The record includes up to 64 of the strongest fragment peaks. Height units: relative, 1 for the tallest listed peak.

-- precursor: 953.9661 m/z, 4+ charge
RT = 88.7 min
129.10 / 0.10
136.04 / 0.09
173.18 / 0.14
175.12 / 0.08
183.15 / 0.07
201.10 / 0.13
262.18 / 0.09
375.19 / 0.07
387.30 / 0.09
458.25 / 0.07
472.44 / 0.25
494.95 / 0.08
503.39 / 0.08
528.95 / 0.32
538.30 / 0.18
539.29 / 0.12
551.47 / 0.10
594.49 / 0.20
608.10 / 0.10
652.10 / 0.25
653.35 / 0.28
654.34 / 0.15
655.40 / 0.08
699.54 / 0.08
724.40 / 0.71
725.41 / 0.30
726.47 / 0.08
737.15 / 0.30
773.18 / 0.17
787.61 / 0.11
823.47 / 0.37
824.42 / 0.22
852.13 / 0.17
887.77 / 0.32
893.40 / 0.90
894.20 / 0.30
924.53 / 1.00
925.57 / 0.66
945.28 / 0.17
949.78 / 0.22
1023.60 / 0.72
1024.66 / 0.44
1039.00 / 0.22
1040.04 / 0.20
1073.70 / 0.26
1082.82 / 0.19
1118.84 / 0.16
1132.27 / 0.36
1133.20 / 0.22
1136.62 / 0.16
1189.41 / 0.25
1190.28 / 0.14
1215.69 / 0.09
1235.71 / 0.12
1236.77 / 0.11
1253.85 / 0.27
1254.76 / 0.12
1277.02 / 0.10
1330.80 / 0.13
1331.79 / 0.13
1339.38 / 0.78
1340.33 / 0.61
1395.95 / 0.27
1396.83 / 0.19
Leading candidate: RRTDEDAVLMDGLTESDTASVNENGLVTVADYISR
Reliability: 0.99
PTMs: none; Molecular formula: C157H258N46O62S; Mass error: +4.8 ppm; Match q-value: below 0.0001; Taxon: Mus musculus; Measured neutral mass: 3811.835 Da
Peak annotations: 175.12 -> y1; 262.18 -> y2; 375.19 -> y3; 538.30 -> y4; 653.35 -> y5; 724.40 -> y6; 823.47 -> y7; 924.53 -> y8; 1023.60 -> y9; 1136.62 -> y10; 387.30 -> b6++; 472.44 -> b8++; 528.95 -> b9++; 594.49 -> b10++; 652.10 -> b11++; 737.15 -> b13++; 787.61 -> b14++; 852.13 -> b15++; 1039.00 -> b19++; 1082.82 -> b20++; 1132.27 -> b21++; 1189.41 -> b22++; 1253.85 -> b23++; 1339.38 -> b25++; 893.40 -> b25+++; 1395.95 -> b26++; 1073.70 -> b20-H2O++; 129.10 -> a1; 949.78 -> parent-H2O++++; 136.04 -> Y immonium; 654.34 -> y5 isotope; 725.41 -> y6 isotope; 824.42 -> y7 isotope; 925.57 -> y8 isotope; 1024.66 -> y9 isotope

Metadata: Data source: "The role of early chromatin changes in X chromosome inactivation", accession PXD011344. Species: Mus musculus. Sample conditions: strain: TX1072 female embryonic stem cell line or derived clone; material: embryonic stem cell nuclear extract; extract: anti-FLAG immunoprecipitation, on-bead digest. Proteins were proteolysed with trypsin. The measurements used Orbitrap Fusion as the mass spectrometer and HCD for fragmentation. Low-resolution MS/MS; allow 0.5 m/z on fragment masses.